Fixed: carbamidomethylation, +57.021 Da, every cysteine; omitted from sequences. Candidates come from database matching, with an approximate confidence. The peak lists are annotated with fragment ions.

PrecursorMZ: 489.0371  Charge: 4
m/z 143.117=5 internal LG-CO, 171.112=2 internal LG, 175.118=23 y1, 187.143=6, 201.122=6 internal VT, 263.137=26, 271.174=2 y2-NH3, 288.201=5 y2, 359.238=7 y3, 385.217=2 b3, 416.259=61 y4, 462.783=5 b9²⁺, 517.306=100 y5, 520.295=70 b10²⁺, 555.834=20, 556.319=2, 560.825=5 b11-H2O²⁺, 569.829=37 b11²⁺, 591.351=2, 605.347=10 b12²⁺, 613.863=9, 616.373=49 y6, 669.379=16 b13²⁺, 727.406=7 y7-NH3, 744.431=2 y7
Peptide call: RLDKLGLGADVAQVTGALR [0.99]
Modified residues: none
Theoretical neutral mass: 1952.1167 Da
Mass error: +1.3 ppm
Intensity explained: 86%
Cleavages seen: 11 of 18
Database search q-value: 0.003
Protein: Matrix metalloproteinase-9 (MMP9, P14780)
Precursor neutral mass: 1952.119 Da
Residues the ladder does not order: R1-D3, K4-A9

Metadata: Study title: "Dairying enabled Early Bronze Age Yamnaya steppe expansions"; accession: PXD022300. Sample species: Homo sapiens. The sample was digested using trypsin. Analysis was carried out on Q Exactive HF.